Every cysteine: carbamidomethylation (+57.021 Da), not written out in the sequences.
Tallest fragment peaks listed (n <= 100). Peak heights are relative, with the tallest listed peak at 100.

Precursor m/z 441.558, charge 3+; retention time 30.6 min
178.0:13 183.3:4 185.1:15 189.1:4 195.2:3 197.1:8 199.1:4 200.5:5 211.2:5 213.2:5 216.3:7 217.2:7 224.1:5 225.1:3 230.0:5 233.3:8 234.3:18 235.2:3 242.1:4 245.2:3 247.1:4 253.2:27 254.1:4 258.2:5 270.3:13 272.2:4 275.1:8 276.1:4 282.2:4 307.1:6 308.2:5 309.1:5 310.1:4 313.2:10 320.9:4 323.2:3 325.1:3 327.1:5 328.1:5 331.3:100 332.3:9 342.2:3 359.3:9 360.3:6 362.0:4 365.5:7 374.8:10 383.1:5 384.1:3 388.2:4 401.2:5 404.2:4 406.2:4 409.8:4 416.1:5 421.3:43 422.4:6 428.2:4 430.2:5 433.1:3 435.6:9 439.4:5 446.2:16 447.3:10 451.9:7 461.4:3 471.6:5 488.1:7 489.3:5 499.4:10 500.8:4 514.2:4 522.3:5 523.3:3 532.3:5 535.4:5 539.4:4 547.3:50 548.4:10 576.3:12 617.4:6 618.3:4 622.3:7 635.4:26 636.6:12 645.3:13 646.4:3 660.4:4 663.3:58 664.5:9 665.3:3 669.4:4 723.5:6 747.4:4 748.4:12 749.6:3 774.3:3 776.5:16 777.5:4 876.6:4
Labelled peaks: 388.2 (y3), 547.3 (y9^2+), 446.2 (b4), 313.2 (b3-H2O), 331.3 (b3 or y5^2+), 435.6 (p-H2O^3+)
Peptide: TKTDSESWQIK
Confidence in the match: favoured, 70%
Not ruled out: none found
Observed mass: 1321.652 Da

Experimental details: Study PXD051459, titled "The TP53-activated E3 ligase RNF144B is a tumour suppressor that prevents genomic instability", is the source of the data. Sample organism: Mus musculus. The sample: material: oncogene-expressing (E1A, HRas G12V) mouse embryonic fibroblasts; genotype: Rnf144b knockdown (shRNA); medium: DMEM with 10% FBS. Protease used: trypsin. Setup: Orbitrap Eclipse, HCD. Low-resolution MS/MS; allow 0.5 m/z on fragment masses.